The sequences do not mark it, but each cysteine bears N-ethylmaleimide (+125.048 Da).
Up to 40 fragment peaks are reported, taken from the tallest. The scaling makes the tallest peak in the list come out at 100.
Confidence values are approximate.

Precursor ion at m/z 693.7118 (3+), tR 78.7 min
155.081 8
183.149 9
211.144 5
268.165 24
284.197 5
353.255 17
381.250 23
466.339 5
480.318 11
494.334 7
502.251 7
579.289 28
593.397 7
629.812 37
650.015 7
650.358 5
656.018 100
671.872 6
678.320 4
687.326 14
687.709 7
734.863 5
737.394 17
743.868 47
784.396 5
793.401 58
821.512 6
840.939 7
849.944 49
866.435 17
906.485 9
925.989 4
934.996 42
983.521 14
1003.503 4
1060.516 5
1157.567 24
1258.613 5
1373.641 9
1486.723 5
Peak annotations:
PG internal 155.081
a2 183.149
b2 211.144
b3 268.165
GLL internal 284.197
a4 353.255
b4 381.250
a5 466.339
PGLLV internal 480.318
b5 494.334
y8^2 502.251
y10^2 579.289
b6 593.397
y11^2 629.812
y5 650.358
y18^3 656.018
b13^2 671.872
y12-H2O^2 678.320
y12^2 687.326
p-H2O^3 687.709
y13-H2O^2 734.863
y6 737.394
y13^2 743.868
y14-H2O^2 784.396
y14^2 793.401
b8 821.512
y15-H2O^2 840.939
y15^2 849.944
y7 866.435
y16^2 906.485
y17-H2O^2 925.989
y17^2 934.996
y18^2 983.521
y8 1003.503
y9 1060.516
y10 1157.567
y11 1258.613
y12 1373.641
y13 1486.723
Proposed sequence: LPGLLVIDTPGHESFTNLR
Confidence: firm
Modifications: none; Molecular formula: C94H151N25O28; Theoretical neutral mass: 2078.1160 Da; Error: -1.2 ppm; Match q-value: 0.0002; Neutral mass: 2078.114 Da

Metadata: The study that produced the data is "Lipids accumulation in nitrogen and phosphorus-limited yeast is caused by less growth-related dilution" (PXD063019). The study's record names Yarrowia lipolytica and Rhodotorula toruloides. Sample conditions: strain: IFO0880; material: cells; method: label-free data-dependent acquisition, Orbitrap Fusion Lumos. For digestion, trypsin was used. MS2 fragmentation method: HCD.